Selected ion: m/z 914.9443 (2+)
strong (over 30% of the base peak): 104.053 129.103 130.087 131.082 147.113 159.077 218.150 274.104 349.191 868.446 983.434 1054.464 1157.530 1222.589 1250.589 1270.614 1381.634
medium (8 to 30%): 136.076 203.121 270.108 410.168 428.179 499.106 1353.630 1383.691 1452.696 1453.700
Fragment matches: imm. M (104.053), y1-H2O (129.103), y1-NH3 (130.087), a2 (131.082), y1 (147.113), b2 (159.077), y2 (218.150), b3 (274.104), y3 (349.191), b5-H2O (428.179), b10 (983.434), b11 (1054.464), y11 (1157.530), a13 (1222.589), b13 (1250.589), y12 (1270.614), a14 (1353.630), b14 (1381.634), y13 (1383.691)
Matches:
* SADATLLSSDAPVMVMAK, carrying a sodium ion in place of a proton (+21.982 Da) at an undetermined site: 90%

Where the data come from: Peptides were generated by digestion with trypsin. Spectra were acquired on Q Exactive.